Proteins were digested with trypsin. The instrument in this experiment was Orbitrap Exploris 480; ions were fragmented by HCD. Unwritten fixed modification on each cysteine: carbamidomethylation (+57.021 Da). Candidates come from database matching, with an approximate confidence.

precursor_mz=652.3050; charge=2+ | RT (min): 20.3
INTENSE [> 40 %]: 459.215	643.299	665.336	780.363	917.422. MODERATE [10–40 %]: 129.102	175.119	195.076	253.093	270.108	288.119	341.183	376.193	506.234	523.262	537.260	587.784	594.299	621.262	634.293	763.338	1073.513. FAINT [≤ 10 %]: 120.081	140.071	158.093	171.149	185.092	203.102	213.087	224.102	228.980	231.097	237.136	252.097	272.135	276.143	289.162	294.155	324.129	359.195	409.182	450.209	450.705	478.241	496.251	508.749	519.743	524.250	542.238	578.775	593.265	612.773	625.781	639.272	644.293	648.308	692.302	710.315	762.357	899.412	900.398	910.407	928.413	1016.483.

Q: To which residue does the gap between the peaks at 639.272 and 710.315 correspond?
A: The two peaks differ by 71.043; this matches alanine (A), residue mass 71.037.

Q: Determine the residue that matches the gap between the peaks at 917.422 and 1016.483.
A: The interval measures 99.061 and matches valine (V), residue mass 99.068.

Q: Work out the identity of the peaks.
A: 175.119 is y1, 289.162 is y2, 376.193 is y3, 523.262 is y4, 594.299 is y5, 665.336 is y6, 780.363 is y7, 917.422 is y8, 459.215 is y8(2+), 1016.483 is y9, 508.749 is y9(2+), 1073.513 is y10, 537.260 is y10(2+), 587.784 is y11(2+), 231.097 is b2, 288.119 is b3, 524.250 is b5, 639.272 is b6, 710.315 is b7, 928.413 is b9, 158.093 is y1-NH3, 272.135 is y2-NH3, 648.308 is y6-NH3, 762.357 is y7-H2O, 899.412 is y8-H2O, 900.398 is y8-NH3, 450.209 is y8-H2O(2+), 450.705 is y8-NH3(2+), 578.775 is y11-H2O(2+), 213.087 is b2-H2O, 270.108 is b3-H2O, 506.234 is b5-H2O, 621.262 is b6-H2O, 692.302 is b7-H2O, 763.338 is b8-H2O, 910.407 is b9-H2O, 203.102 is a2, 496.251 is a5, 643.299 is p-H2O(2+), 237.136 is int. VH, 253.093 is int. HD, 294.155 is int. GVH, 324.129 is int. HDA, 409.182 is int. GVHD, 120.081 is F immonium

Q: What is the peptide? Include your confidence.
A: ETGVHDAAFSNR
Chance of being right: 0.99
Alternative assignments: nothing close